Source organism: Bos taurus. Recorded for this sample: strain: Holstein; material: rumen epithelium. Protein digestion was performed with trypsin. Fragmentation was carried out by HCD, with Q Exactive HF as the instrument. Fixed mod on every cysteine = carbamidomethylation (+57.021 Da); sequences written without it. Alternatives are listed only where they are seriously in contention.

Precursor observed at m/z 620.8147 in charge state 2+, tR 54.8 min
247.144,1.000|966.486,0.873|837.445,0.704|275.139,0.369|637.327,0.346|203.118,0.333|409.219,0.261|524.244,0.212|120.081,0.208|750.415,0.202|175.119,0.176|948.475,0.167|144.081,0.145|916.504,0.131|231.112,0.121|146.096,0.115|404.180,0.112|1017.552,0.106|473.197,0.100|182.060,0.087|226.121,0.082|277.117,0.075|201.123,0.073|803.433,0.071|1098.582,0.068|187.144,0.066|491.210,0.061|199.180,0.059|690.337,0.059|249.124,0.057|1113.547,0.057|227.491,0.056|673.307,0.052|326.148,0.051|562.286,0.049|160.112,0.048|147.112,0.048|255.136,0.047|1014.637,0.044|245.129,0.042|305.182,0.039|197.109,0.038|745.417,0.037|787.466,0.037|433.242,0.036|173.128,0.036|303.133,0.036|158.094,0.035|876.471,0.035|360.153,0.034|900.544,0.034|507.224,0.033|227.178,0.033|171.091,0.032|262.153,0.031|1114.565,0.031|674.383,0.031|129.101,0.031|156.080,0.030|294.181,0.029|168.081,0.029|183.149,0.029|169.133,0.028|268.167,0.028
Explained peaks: 175.12 [y1], 262.15 [y2], 409.22 [y3], 524.24 [y4], 637.33 [y5], 750.42 [y6], 837.45 [y7], 966.49 [y8], 1113.55 [y9], 275.14 [b2], 404.18 [b3], 491.21 [b4], 158.09 [y1-NH3], 245.13 [y2-NH3], 507.22 [y4-NH3], 948.48 [y8-H2O], 473.20 [b4-H2O], 247.14 [a2], 173.13 [internal-SL-CO], 201.12 [internal-SL], 249.12 [internal-FE-CO], 277.12 [internal-FE], 120.08 [F immonium]
Top hit: [Delta:H(2)C(2)]-TFESLLDFSR
Est. probability: 80%